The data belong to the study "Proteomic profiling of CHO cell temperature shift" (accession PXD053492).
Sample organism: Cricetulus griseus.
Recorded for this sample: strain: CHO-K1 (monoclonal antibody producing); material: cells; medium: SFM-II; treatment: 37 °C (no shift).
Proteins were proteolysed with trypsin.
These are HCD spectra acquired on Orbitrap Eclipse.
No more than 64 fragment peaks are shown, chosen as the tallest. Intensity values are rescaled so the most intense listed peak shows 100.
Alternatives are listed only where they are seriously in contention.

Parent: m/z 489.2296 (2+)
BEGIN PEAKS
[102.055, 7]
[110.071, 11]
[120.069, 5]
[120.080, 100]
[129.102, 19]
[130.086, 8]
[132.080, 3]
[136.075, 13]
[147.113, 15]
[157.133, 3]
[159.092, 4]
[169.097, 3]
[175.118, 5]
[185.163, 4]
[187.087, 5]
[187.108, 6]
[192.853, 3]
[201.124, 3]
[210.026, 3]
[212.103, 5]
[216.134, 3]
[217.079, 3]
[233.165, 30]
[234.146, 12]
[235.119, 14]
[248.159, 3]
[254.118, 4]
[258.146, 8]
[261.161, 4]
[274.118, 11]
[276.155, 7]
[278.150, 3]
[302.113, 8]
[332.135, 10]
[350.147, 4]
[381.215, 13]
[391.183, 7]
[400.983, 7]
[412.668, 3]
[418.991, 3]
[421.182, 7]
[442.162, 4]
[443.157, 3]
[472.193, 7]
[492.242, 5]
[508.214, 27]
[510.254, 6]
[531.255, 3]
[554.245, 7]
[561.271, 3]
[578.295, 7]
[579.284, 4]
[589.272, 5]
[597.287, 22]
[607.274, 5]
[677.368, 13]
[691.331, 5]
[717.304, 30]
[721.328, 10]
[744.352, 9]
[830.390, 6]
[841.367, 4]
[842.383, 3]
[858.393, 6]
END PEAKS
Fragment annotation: 102.055 = immonium E | 120.080 = immonium F | 129.102 = y1-H2O | 130.086 = y1-NH3 | 136.075 = immonium Y | 147.113 = y1 | 233.165 = a2 | 258.146 = y2-H2O | 261.161 = b2 | 276.155 = y2 | 350.147 = y5-H2O++ | 391.183 = y3 | 442.162 = internal YYD | 554.245 = y4 | 717.304 = y5 | 830.390 = y6
Putative peptide: FLYYDEK
Confidence: 90%
Modifications: none
Theoretical neutral mass: 976.4542 Da
Precursor error: -9.8 ppm
Share of listed intensity explained: 46%
Observed mass: 976.445 Da
Stretches of unproven order: none
Likely also present: HPDASVNFSEFSK/3 at m/z 488.90, with 234.146 = y2 | 235.119 = b2 | 381.215 = y3 | 421.182 = b4 | 508.214 = b5 | 510.254 = y4 | 597.287 = y5 | 721.328 = b7 | 744.352 = y6